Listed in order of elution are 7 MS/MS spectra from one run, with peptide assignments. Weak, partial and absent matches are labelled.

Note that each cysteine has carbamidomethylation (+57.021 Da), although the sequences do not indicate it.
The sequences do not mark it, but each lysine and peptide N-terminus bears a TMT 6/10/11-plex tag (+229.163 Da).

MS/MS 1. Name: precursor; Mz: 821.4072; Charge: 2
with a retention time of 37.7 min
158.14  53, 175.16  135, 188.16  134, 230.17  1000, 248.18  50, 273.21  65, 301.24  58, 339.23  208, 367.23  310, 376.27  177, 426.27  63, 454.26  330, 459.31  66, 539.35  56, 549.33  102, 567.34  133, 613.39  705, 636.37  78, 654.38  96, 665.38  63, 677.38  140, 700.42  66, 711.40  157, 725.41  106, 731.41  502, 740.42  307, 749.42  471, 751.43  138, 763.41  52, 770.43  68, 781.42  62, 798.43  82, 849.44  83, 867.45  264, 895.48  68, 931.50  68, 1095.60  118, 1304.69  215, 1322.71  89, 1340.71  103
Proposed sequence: HSLSGSS[Phospho]PGM[Oxidation]K
Probability correct: 98%
Modified residues: phosphorylation on S7 and oxidation on M10
Elemental formula: C60[13C]8H115N16[15N]2O24PS
Error: -0.0 ppm
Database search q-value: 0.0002
Organism: Homo sapiens
Neutral mass: 1640.800 Da
Fragment matches:
158.14  53 ?, 175.16  135 ?, 188.16  134 ?, 230.17  1000 intact tag, 248.18  50 ?, 273.21  65 ?, 301.24  58 ?, 339.23  208 a1, 367.23  310 b1, 376.27  177 y1, 426.27  63 a2, 454.26  330 b2, 459.31  66 y2-CH4SO, 539.35  56 a3, 549.33  102 b3-H2O, 567.34  133 b3, 613.39  705 y4-CH4SO, 636.37  78 b4-H2O, 654.38  96 b4, 665.38  63 ?, 677.38  140 y4, 700.42  66 ?, 711.40  157 b5, 725.41  106 ?, 731.41  502 ?, 740.42  307 ?, 749.42  471 ?, 751.43  138 ?, 763.41  52 ?, 770.43  68 a6, 781.42  62 ?, 798.43  82 b6, 849.44  83 ?, 867.45  264 b7-H3PO4, 895.48  68 ?, 931.50  68 ?, 1095.60  118 ?, 1304.69  215 ?, 1322.71  89 ?, 1340.71  103 ?

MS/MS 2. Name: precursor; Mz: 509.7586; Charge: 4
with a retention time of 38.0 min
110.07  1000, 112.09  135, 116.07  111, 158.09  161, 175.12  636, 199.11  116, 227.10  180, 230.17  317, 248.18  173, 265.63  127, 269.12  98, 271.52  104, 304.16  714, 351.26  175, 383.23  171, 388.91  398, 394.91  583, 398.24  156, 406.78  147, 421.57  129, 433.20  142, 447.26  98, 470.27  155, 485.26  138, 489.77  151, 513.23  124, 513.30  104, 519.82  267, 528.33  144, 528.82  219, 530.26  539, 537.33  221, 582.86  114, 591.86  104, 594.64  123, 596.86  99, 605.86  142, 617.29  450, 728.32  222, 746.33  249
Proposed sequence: KRS[Phospho]WGHESPEER
Probability correct: 99%
Modified residues: phosphorylation on S3
Elemental formula: C79[13C]8H137N24[15N]2O28P
Error: +0.5 ppm
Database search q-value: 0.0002
Organism: Homo sapiens
Neutral mass: 2035.005 Da
Fragment matches:
110.07  1000 imm H, 112.09  135 imm R-NH3, 116.07  111 ?, 158.09  161 y1-NH3, 175.12  636 y1, 199.11  116 int. PE-CO, 227.10  180 int. PE, 230.17  317 intact tag, 248.18  173 ?, 265.63  127 y4 2+, 269.12  98 ?, 271.52  104 ?, 304.16  714 y2, 351.26  175 ?, 383.23  171 ?, 388.91  398 ?, 394.91  583 ?, 398.24  156 ?, 406.78  147 b3-H3PO4 2+, 421.57  129 ?, 433.20  142 y3, 447.26  98 ?, 470.27  155 ?, 485.26  138 precursor-H3PO4 4+, 489.77  151 ?, 513.23  124 y4-NH3, 513.30  104 ?, 519.82  267 ?, 528.33  144 b5-H3PO4 2+, 528.82  219 ?, 530.26  539 y4, 537.33  221 ?, 582.86  114 ?, 591.86  104 ?, 594.64  123 ?, 596.86  99 b6-H3PO4 2+, 605.86  142 ?, 617.29  450 y5, 728.32  222 y6-H2O, 746.33  249 y6

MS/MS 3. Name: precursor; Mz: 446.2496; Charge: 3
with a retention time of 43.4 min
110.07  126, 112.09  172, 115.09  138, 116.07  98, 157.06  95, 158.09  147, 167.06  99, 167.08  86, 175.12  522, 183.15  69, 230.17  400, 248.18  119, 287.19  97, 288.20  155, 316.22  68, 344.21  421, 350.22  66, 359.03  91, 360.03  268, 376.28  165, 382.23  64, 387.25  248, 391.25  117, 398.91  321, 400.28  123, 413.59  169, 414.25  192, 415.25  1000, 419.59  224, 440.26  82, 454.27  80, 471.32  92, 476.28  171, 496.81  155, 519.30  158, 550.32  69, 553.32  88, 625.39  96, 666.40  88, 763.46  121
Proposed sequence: NAPLRTS[Phospho]IR
Probability correct: 85%
Competing matches: NAPLRT[Phospho]SIR (prob. 15%)
Modified residues: phosphorylation on S7
Elemental formula: C51[13C]4H99N17[15N]O18P
Error: +3.2 ppm
Organism: Homo sapiens
Neutral mass: 1335.727 Da
Fragment matches (top candidate):
110.07  126 ?, 112.09  172 imm R-NH3, 115.09  138 ?, 116.07  98 ?, 157.06  95 ?, 158.09  147 y1-NH3, 167.06  99 ?, 167.08  86 ?, 175.12  522 y1, 183.15  69 ?, 230.17  400 intact tag, 248.18  119 ?, 287.19  97 ?, 288.20  155 y2, 316.22  68 a1, 344.21  421 b1, 350.22  66 ?, 359.03  91 ?, 360.03  268 ?, 376.28  165 ?, 382.23  64 ?, 387.25  248 a2, 391.25  117 b5 2+, 398.91  321 ?, 400.28  123 ?, 413.59  169 precursor-H3PO4 3+, 414.25  192 ?, 415.25  1000 b2, 419.59  224 ?, 440.26  82 ?, 454.27  80 ?, 471.32  92 ?, 476.28  171 b7-H3PO4 2+, 496.81  155 ?, 519.30  158 ?, 550.32  69 ?, 553.32  88 ?, 625.39  96 b4, 666.40  88 ?, 763.46  121 ?

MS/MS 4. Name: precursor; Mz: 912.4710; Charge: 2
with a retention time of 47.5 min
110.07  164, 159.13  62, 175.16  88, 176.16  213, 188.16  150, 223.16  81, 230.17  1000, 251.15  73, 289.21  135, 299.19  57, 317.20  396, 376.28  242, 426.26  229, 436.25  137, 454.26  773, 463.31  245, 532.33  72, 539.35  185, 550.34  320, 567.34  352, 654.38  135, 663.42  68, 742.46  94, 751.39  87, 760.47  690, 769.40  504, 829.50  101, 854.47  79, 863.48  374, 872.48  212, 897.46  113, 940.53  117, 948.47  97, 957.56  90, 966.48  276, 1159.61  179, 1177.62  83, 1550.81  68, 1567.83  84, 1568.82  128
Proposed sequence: SHISDQS[Phospho]PLSSK
Probability correct: 99%
Modified residues: phosphorylation on S7
Elemental formula: C69[13C]8H129N18[15N]2O28P
Error: +2.3 ppm
Organism: Homo sapiens
Neutral mass: 1822.927 Da
Fragment matches:
110.07  164 imm H, 159.13  62 ?, 175.16  88 ?, 176.16  213 ?, 188.16  150 ?, 223.16  81 int. HI-CO, 230.17  1000 intact tag, 251.15  73 int. HI, 289.21  135 a1, 299.19  57 ?, 317.20  396 b1, 376.28  242 y1, 426.26  229 a2, 436.25  137 b2-H2O, 454.26  773 b2, 463.31  245 y2, 532.33  72 y3-H2O, 539.35  185 a3, 550.34  320 y3, 567.34  352 b3, 654.38  135 b4, 663.42  68 y4, 742.46  94 y5-H2O, 751.39  87 b5-H2O, 760.47  690 y5, 769.40  504 b5, 829.50  101 y6-H3PO4, 854.47  79 ?, 863.48  374 precursor-H3PO4 2+, 872.48  212 ?, 897.46  113 b6, 940.53  117 ?, 948.47  97 ?, 957.56  90 y7-H3PO4, 966.48  276 b7-H3PO4, 1159.61  179 y9-H3PO4, 1177.62  83 ?, 1550.81  68 ?, 1567.83  84 ?, 1568.82  128 ?

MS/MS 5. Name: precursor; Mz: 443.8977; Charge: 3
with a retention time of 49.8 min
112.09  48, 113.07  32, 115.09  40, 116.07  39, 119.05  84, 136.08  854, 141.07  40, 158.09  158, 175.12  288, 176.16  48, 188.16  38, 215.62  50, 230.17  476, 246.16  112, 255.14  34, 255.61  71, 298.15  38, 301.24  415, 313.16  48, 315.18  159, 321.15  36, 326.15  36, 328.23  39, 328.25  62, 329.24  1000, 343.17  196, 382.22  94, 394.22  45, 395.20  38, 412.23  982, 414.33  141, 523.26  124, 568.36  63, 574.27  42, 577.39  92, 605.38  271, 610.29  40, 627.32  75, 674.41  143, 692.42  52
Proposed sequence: VIYSQPS[Phospho]AR
Probability correct: 95%
Modified residues: phosphorylation on S7
Elemental formula: C53[13C]4H94N14[15N]O19P
Error: +1.5 ppm
Organism: Homo sapiens
Neutral mass: 1328.671 Da
Fragment matches:
112.09  48 imm R-NH3, 113.07  32 ?, 115.09  40 ?, 116.07  39 ?, 119.05  84 ?, 136.08  854 imm Y, 141.07  40 ?, 158.09  158 y1-NH3, 175.12  288 y1, 176.16  48 ?, 188.16  38 ?, 215.62  50 ?, 230.17  476 intact tag, 246.16  112 y2, 255.14  34 ?, 255.61  71 y4 2+, 298.15  38 ?, 301.24  415 a1, 313.16  48 ?, 315.18  159 y3-H3PO4, 321.15  36 ?, 326.15  36 ?, 328.23  39 ?, 328.25  62 ?, 329.24  1000 b1, 343.17  196 ?, 382.22  94 ?, 394.22  45 ?, 395.20  38 ?, 412.23  982 y4-H3PO4, 414.33  141 a2, 523.26  124 ?, 568.36  63 ?, 574.27  42 ?, 577.39  92 a3, 605.38  271 b3, 610.29  40 ?, 627.32  75 y6-H3PO4, 674.41  143 b4-H2O, 692.42  52 b4

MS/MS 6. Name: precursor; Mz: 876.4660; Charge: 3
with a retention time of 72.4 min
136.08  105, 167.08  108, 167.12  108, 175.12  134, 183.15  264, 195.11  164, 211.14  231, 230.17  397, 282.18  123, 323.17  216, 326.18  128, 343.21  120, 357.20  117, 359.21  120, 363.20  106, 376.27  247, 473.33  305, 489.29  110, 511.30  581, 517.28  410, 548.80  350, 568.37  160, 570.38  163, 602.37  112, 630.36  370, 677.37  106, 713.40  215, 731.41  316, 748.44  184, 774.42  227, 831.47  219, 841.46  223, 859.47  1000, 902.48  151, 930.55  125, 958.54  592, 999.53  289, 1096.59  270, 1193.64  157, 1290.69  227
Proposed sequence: EGTLTQVPLAPPPPGAPPS[Phospho]PAPAR
Probability correct: 99%
Modified residues: phosphorylation on S19
Elemental formula: C113[13C]4H189N29[15N]O36P
Error: +1.5 ppm
Organism: Homo sapiens
Neutral mass: 2626.376 Da
Fragment matches:
136.08  105 ?, 167.08  108 ?, 167.12  108 int. PP-CO, 175.12  134 y1, 183.15  264 int. PL-CO, 195.11  164 int. PP, 211.14  231 int. PL, 230.17  397 intact tag, 282.18  123 int. PLA, 323.17  216 int. PPGA, 326.18  128 y3-NH3, 343.21  120 y3, 357.20  117 ?, 359.21  120 b1, 363.20  106 int. APPP, 376.27  247 ?, 473.33  305 ?, 489.29  110 a3, 511.30  581 y5, 517.28  410 b3, 548.80  350 y12-H3PO4 2+, 568.37  160 ?, 570.38  163 ?, 602.37  112 a4, 630.36  370 b4, 677.37  106 y7-H3PO4, 713.40  215 b5-H2O, 731.41  316 b5, 748.44  184 ?, 774.42  227 y8-H3PO4, 831.47  219 a6, 841.46  223 b6-H2O, 859.47  1000 b6, 902.48  151 y10-H3PO4, 930.55  125 a7, 958.54  592 b7, 999.53  289 ?, 1096.59  270 y12-H3PO4, 1193.64  157 y13-H3PO4, 1290.69  227 y14-H3PO4

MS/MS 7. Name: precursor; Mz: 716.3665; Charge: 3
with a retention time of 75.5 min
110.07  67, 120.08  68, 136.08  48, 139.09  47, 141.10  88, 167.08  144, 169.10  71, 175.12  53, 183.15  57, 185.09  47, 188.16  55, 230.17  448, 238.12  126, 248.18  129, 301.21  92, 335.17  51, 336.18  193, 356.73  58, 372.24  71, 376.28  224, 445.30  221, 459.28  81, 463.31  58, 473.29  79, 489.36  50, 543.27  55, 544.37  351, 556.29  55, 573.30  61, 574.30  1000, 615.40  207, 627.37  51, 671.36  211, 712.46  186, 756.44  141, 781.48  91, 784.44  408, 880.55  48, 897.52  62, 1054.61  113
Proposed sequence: AASDPLLSSVS[Phospho]PAVS[Phospho]K
Probability correct: 65%
Competing matches: AASDPLLSS[Phospho]VSPAVS[Phospho]K (prob. 15%); AASDPLLS[Phospho]SVSPAVS[Phospho]K (prob. 15%)
Organism: Homo sapiens
Neutral mass: 2146.078 Da
Fragment matches (top candidate):
110.07  67 ?, 120.08  68 ?, 136.08  48 ?, 139.09  47 ?, 141.10  88 int. PA-CO, 167.08  144 ?, 169.10  71 int. PA, 175.12  53 ?, 183.15  57 ?, 185.09  47 ?, 188.16  55 ?, 230.17  448 intact tag, 238.12  126 ?, 248.18  129 ?, 301.21  92 b1, 335.17  51 ?, 336.18  193 ?, 356.73  58 y5-H3PO4 2+, 372.24  71 b2, 376.28  224 y1, 445.30  221 y2-H3PO4, 459.28  81 b3, 463.31  58 ?, 473.29  79 ?, 489.36  50 ?, 543.27  55 y2, 544.37  351 y3-H3PO4, 556.29  55 b4-H2O, 573.30  61 ?, 574.30  1000 b4, 615.40  207 y4-H3PO4, 627.37  51 ?, 671.36  211 b5, 712.46  186 y5-H3PO4, 756.44  141 a6, 781.48  91 ?, 784.44  408 b6, 880.55  48 ?, 897.52  62 b7, 1054.61  113 ?

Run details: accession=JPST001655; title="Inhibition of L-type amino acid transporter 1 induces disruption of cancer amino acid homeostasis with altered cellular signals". Organism: Homo sapiens. Tryptic phosphopeptides enriched by Fe(III)-IMAC, TMT 10-plex labeled, mixed, high pH C18 fractionated; nano LC-MS/MS on Q Exactive, MS2-based TMT quantitation. Sample details: material: biliary tract cancer cells; strain: KKU-213; time: 30 min; extract: Fe(III)-IMAC phosphopeptide enrichment. Digestion protease: trypsin. The instrument used was Q Exactive.